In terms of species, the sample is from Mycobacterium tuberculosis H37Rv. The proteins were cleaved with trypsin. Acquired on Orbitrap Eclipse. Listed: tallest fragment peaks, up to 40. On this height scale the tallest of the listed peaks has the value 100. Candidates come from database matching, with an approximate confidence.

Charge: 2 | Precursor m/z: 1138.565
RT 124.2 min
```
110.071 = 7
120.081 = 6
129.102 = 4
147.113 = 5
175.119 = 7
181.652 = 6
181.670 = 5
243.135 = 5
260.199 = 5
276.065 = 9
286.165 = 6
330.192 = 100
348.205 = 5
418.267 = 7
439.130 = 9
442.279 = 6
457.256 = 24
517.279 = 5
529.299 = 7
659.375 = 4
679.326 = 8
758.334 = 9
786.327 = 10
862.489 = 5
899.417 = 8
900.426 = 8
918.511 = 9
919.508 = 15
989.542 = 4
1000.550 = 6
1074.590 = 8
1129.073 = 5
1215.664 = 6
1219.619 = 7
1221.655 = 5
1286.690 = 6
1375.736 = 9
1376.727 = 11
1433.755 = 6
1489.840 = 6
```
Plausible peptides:
1. C[+57.0215]DYPLHLGVTEAGPAFQGTIK selected as M+2 (confident, 99%)
Modified residues: carbamidomethylation on C1 | Molecular formula: C102H156N26O31S | Bond coverage: 10 of 20 | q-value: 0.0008
Ions assigned:
```
110.071 = 7 <H immonium>
120.081 = 6 <F immonium>
129.102 = 4 <y1-H2O>
147.113 = 5 <y1>
175.119 = 7 <none>
181.652 = 6 <none>
181.670 = 5 <none>
243.135 = 5 <none>
260.199 = 5 <y2>
276.065 = 9 <b2>
286.165 = 6 <none>
330.192 = 100 <none>
348.205 = 5 <internal PLH>
418.267 = 7 <y4>
439.130 = 9 <b3>
442.279 = 6 <none>
457.256 = 24 <none>
517.279 = 5 <none>
529.299 = 7 <y5-NH3>
659.375 = 4 <none>
679.326 = 8 <none>
758.334 = 9 <a6>
786.327 = 10 <b6>
862.489 = 5 <none>
899.417 = 8 <b7>
900.426 = 8 <b7 iso1>
918.511 = 9 <y9>
919.508 = 15 <y9 iso1>
989.542 = 4 <y10>
1000.550 = 6 <none>
1074.590 = 8 <none>
1129.073 = 5 <prec-NH3++>
1215.664 = 6 <none>
1219.619 = 7 <y12>
1221.655 = 5 <none>
1286.690 = 6 <none>
1375.736 = 9 <y14>
1376.727 = 11 <y14 iso1>
1433.755 = 6 <none>
1489.840 = 6 <none>
```